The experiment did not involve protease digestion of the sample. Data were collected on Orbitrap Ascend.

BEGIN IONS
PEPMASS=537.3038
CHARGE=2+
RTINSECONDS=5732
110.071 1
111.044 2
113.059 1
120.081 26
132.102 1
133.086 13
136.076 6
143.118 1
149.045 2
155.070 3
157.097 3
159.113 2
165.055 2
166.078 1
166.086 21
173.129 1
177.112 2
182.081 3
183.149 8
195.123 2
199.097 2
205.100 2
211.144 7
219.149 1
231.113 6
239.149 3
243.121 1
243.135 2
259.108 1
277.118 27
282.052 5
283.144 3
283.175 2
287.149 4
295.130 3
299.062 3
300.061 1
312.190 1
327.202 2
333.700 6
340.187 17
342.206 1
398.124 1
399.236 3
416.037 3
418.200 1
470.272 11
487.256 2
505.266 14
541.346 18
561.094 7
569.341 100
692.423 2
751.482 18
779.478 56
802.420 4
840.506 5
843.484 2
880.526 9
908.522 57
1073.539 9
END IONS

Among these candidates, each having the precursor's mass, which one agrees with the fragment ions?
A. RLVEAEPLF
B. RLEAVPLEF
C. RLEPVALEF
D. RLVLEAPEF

The answer is B.

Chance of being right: 0.99
Peaks accounted for: 120.081 Imm-F, 166.086 y1, 183.149 int PL-28, 211.144 int PL, 243.135 int LE, 277.118 y2-18, 295.130 y2, 333.700 b6^2, 340.187 int PLE, 399.236 b3, 470.272 b4, 487.256 y4-18, 505.266 y4, 541.346 a5, 569.341 b5, 751.482 a7, 779.478 b7, 880.526 a8, 908.522 b8